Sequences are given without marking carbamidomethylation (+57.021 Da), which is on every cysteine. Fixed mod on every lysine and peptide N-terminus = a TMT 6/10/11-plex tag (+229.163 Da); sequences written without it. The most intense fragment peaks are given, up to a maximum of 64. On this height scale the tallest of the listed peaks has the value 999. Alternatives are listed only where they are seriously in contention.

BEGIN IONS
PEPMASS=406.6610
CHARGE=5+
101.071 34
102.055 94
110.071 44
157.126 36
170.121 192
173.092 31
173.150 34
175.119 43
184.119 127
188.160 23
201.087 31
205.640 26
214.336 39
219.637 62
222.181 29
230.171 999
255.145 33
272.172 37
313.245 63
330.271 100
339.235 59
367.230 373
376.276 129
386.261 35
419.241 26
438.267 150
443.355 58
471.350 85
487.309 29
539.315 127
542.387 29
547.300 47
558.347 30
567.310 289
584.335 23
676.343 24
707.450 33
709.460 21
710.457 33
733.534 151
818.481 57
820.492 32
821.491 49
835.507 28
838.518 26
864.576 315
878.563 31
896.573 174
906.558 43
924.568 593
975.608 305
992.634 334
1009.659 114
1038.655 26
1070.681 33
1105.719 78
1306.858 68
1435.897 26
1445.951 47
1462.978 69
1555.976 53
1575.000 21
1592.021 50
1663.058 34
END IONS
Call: HAEKIQMKK - confident
PTMs: only the fixed ones
Molecular formula: C80[13C]16H165N19[15N]4O21S
Monoisotopic mass: 2028.2689 Da
Bond coverage: 8 of 8
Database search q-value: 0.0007
Residues the ladder does not order: none
Annotation:
* 101.07 = immonium Q
* 102.06 = immonium E
* 110.07 = immonium H
* 173.09 = int(AE-CO)
* 184.12 = b1^2+
* 201.09 = int(AE)
* 219.64 = b2^2+
* 230.17 = whole tag
* 339.24 = a1
* 367.23 = b1
* 376.28 = y1
* 438.27 = b2
* 443.36 = int(KI-CO)
* 471.35 = int(KI)
* 487.31 = int(EK)
* 539.32 = a3
* 558.35 = int(AEK)
* 567.31 = b3
* 733.53 = y2
* 864.58 = y3
* 896.57 = a4
* 906.56 = b4-H2O
* 924.57 = b4
* 975.61 = y4-NH3
* 992.63 = y4
* 1105.72 = y5
* 1445.95 = y6-NH3
* 1462.98 = y6
* 1575.00 = y7-NH3
* 1592.02 = y7
* 1663.06 = y8

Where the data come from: The sample under study is from Homo sapiens. Sample details: strain: iPSC line with NKX2-1 GFP and SFTPC tdTomato reporters; material: iPSC-derived alveolar epithelial type 2 cells; genotype: doxycycline-inducible KRAS G12D in AAVS1; extract: whole proteome; tmt mix: doxycycline vs vehicle. Enzymatic digestion was performed using trypsin. The instrument was Q Exactive HF-X. Multiply charged fragments may be listed at their singly charged m/z, since the data were charge-deconvoluted.